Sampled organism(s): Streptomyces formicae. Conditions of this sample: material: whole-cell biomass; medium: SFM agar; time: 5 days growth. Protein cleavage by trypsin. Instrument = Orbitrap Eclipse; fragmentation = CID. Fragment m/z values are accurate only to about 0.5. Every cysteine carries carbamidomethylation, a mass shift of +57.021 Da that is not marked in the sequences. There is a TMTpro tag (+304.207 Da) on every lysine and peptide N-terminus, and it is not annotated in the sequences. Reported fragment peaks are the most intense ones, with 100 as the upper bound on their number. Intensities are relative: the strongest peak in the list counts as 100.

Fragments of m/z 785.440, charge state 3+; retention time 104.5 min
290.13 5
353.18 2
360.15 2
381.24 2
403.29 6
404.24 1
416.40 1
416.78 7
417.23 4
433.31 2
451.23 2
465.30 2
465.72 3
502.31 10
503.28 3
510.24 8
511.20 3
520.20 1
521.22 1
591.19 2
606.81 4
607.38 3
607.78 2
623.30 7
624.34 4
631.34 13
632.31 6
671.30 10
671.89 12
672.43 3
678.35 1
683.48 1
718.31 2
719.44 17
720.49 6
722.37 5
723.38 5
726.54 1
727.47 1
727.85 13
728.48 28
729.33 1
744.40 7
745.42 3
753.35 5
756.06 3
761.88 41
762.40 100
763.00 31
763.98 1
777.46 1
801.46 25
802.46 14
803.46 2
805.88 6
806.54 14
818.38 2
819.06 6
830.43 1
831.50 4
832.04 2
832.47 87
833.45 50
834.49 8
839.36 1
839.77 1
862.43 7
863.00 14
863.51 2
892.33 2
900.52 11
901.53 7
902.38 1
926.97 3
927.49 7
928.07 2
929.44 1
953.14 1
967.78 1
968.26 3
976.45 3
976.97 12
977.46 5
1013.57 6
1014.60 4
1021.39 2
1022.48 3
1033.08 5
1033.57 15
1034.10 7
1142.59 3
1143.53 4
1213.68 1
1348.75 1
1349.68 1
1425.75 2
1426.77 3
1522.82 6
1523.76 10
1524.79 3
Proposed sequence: QSAQLPPWEIVGLEVIDR
Posterior probability: 99%
Modified residues: only the fixed ones; Chemical formula: C101[13C]7H173N25[15N]2O31; Calculated monoisotopic mass: 2353.2966 Da; Bonds covered: 12 of 17; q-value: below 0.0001; Measured neutral mass: 2353.298 Da
Peak identities:
- y2, 290.13
- y3, 403.29
- y4, 502.31
- y5, 631.34
- y6, 744.40
- y7, 801.46
- y8, 900.52
- y9, 1013.57
- y10, 1142.59
- y12, 1425.75
- y13, 1522.82
- y13(2+), 762.40
- b4, 719.44
- b5, 832.47
- b9(2+), 671.30
- b10(2+), 727.85
- b14(2+), 926.97
- b15(2+), 976.97
- b16(2+), 1033.57
- y3 M+1, 404.24
- y5 M+1, 632.31
- b4 M+1, 720.49
- y6 M+1, 745.42
- y7 M+1, 802.46
- b5 M+1, 833.45
- y9 M+1, 1014.60